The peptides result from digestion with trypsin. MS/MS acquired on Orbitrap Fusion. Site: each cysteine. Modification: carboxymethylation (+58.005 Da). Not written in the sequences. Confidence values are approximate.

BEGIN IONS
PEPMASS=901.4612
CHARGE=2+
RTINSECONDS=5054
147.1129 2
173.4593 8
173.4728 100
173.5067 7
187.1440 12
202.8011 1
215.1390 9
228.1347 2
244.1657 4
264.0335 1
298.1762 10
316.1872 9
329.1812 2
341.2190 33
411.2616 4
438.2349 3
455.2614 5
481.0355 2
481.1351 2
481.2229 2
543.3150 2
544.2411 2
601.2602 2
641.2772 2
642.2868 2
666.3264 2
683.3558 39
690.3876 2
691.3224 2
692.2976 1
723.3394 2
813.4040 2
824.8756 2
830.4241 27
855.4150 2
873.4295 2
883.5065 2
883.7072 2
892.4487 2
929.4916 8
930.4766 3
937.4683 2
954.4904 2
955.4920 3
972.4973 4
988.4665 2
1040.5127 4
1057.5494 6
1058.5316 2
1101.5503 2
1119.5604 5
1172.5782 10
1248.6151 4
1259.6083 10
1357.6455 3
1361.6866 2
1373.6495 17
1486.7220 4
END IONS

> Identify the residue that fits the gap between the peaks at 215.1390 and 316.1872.
The spacing comes out at 101.0482. That corresponds to threonine (T), residue mass 101.0477.

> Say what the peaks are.
147.1129 y1, 187.1440 a2, 215.1390 b2, 228.1347 int(LN), 244.1657 y2, 298.1762 b3-H2O, 316.1872 b3, 329.1812 int(TLN), 341.2190 y3, 411.2616 b4-H2O, 438.2349 y4-NH3, 455.2614 y4, 543.3150 b5, 666.3264 y6-NH3, 683.3558 y6, 813.4040 y7-NH3, 830.4241 y7, 855.4150 b8-H2O, 873.4295 b8, 892.4487 p-H2O++, 929.4916 y8, 954.4904 b9-H2O, 972.4973 b9, 1057.5494 y9, 1101.5503 b10-H2O, 1119.5604 b10, 1172.5782 y10, 1259.6083 y11, 1373.6495 y12

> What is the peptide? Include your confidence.
TLTLNSDQVFPMNPPK (99%)

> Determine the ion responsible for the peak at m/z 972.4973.
m/z 972.4973 is labelled b9, which refers to the first 9 residues (TLTLNSDQV), charge 1+.

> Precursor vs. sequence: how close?
-0.1 ppm, based on a calculated m/z of 901.4613.

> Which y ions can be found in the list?
y1, y2, y3, y4, y6, y7, y8, y9, y10, y11 and y12.

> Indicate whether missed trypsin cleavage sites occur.
No site was missed.